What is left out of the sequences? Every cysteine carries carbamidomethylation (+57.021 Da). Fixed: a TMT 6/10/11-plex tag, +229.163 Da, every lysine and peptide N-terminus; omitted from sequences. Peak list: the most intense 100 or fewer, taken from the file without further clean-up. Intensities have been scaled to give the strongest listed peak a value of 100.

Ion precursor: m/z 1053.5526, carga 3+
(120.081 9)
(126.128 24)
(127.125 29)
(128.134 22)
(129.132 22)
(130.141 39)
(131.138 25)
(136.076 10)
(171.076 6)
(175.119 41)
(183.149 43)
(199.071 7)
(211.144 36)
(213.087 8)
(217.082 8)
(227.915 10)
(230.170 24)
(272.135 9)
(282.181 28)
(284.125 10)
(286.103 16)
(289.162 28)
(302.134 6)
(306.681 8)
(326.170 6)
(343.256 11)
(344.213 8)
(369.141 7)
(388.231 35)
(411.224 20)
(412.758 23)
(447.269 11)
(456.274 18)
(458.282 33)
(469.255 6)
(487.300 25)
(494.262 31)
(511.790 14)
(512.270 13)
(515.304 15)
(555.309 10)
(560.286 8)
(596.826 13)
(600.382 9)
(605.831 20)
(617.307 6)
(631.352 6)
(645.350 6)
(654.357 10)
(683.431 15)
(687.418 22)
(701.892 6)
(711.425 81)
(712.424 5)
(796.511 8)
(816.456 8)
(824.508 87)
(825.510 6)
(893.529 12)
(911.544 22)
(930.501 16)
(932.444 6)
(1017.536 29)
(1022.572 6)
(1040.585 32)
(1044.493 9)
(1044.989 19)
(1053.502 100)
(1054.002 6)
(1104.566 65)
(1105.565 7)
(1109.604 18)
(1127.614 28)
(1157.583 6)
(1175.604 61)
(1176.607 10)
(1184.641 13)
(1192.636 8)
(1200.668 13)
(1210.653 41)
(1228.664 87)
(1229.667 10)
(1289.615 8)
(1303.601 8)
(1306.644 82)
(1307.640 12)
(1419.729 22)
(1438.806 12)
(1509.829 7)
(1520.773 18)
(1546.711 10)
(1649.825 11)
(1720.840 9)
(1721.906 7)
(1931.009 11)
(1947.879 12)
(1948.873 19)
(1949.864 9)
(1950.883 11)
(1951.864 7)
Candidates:
1) IDGPVISESTPIAETIMASSNESLVVNR (99%)
Mods: only the fixed ones
Mass error: -0.6 ppm
Explained intensity: 74%
Backbone bonds with an ion: 25 of 27
Organism: Homo sapiens
Peak assignments: y1 at 175.119; y2 at 289.162; y3 at 388.231; y4 at 487.300; y5 at 600.382; y6 at 687.418; y6++ at 344.213; y7 at 816.456; y8 at 930.501; y9 at 1017.536; y10 at 1104.566; y11 at 1175.604; y12 at 1306.644; y13 at 1419.729; y14 at 1520.773; y15 at 1649.825; y16 at 1720.840; y18 at 1931.009; b1 at 343.256; b2 at 458.282; b3 at 515.304; b5 at 711.425; b6 at 824.508; b7 at 911.544; b8 at 1040.585; b9 at 1127.614; b10 at 1228.664; b12 at 1438.806; b13 at 1509.829; y2-NH3 at 272.135; y11-H2O at 1157.583; y12-NH3 at 1289.615; b7-H2O at 893.529; b8-H2O at 1022.572; b9-H2O at 1109.604; b10-H2O at 1210.653; b15-H2O at 1721.906; a5 at 683.431; a6 at 796.511; a10 at 1200.668; internal PI-CO at 183.149; internal SE-H2O at 199.071; internal PI at 211.144; internal SE at 217.082; internal PIA at 282.181; internal AET-H2O at 284.125; internal AET at 302.134; internal PIAE at 411.224; internal PIAET at 512.270; intact tag at 230.170; reporter at 126.128; reporter at 127.125; reporter at 128.134; reporter at 129.132; reporter at 130.141; reporter at 131.138; b5 isotope at 712.424; b6 isotope at 825.510; y10 isotope at 1105.565; y11 isotope at 1176.607; b10 isotope at 1229.667; y12 isotope at 1307.640

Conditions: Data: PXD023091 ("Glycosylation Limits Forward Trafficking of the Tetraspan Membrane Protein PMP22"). Sample from Homo sapiens. The study asks how N-glycosylation and ER quality control factors limit plasma membrane trafficking of PMP22 and its Charcot-Marie-Tooth disease variants. Myc-tagged wild type, glycosylation-deficient N41Q and unstable L16P PMP22 were expressed in HEK293 cells and co-immunoprecipitated with anti-myc beads; interacting proteins were quantified by TMT 6-plex against mock (untagged) controls. Conditions of this sample: strain: HEK293; material: cell lysate; treatment: anti-myc co-immunoprecipitation (PMP22 bait); extract: anti-myc immunoprecipitate; method: TMT 6-plex, MudPIT LC-MS/MS. The protein sample was treated with trypsin for digestion. Peptides were fragmented with HCD.